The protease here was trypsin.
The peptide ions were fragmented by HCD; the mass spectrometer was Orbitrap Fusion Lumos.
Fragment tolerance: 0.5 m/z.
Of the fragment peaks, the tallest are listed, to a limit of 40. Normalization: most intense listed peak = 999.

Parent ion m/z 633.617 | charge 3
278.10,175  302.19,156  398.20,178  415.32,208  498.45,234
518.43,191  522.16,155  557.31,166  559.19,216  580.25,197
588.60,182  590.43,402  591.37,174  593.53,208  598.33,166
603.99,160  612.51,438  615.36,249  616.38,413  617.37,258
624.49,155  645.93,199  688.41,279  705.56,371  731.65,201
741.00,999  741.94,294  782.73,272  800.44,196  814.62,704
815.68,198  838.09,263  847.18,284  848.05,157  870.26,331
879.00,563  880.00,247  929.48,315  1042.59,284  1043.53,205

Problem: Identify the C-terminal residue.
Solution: Lysine, i.e. K.

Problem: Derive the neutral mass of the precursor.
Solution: 1897.829 Da; that is (m/z − 1.00728) times 3.

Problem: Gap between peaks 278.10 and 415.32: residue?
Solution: The gap is 137.22, which matches histidine (H), residue mass 137.06.

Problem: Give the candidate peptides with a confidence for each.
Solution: AAEM(ox)ATEHLEENAAHMK
Confidence: 99%
Not ruled out: none found

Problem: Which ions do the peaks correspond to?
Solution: 278.10 = y2, 398.20 = y3-NH3, 415.32 = y3, 522.16 = y9++, 557.31 = y5, 590.43 = y10++, 705.56 = y12++, 741.00 = y13++, 800.44 = y7, 814.62 = y14++, 879.00 = y15++, 929.48 = y8, 1042.59 = y9, 1043.53 = y9 isotope

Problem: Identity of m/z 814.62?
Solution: The identity of the m/z 814.62 peak is y14++: the last 14 residues (MATEHLEENAAHMK), charge 2+.